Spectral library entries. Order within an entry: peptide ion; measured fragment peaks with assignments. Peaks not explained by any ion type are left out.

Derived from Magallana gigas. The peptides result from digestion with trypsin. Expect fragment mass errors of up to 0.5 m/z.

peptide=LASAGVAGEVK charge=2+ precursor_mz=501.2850
157.19[0.04] <a2>
185.14[0.10] <b2>
244.17[0.04] <a3>
246.23[0.05] <y2>
272.26[0.04] <b3>
325.28[0.07] <b4-H2O>
343.22[0.03] <b4>
400.33[0.26] <b5 or y9-H2O++>
409.36[0.11] <y9++>
432.16[0.12] <y4>
481.25[0.06] <b6-H2O>
492.14[1.00] <precursor-H2O++>
570.30[0.06] <b7>
602.32[0.07] <y6>
659.39[0.21] <y7>
660.35[0.06] <y7 13C>
730.44[0.06] <y8>
731.41[0.03] <y8 13C>
756.40[0.04] <b9>
817.46[0.39] <y9>
818.49[0.12] <y9 13C>
837.45[0.03] <b10-H2O>
888.49[0.02] <y10>
How sure: 99%

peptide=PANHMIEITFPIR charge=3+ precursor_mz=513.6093
175.13[0.06] <y1>
276.21[0.09] <b5++>
332.74[0.17] <b6++>
385.34[0.91] <y3>
386.35[0.20] <y3 13C>
397.39[0.70] <b7++>
420.32[0.08] <b4>
438.43[0.06] <y7++>
453.92[0.83] <b8++>
504.39[1.00] <b9++>
532.30[0.80] <y4>
533.28[0.22] <y4 13C>
551.25[0.16] <b5>
552.37[0.06] <b5 13C>
577.90[0.13] <b10++>
633.36[0.91] <y5>
634.36[0.31] <y5 13C>
664.45[0.12] <b6>
746.44[0.22] <y6>
747.46[0.09] <y6 13C>
793.37[0.37] <b7>
794.43[0.17] <b7 13C>
875.51[0.16] <y7>
876.50[0.08] <y7 13C>
906.47[0.15] <b8>
907.50[0.07] <b8 13C>
How sure: 99%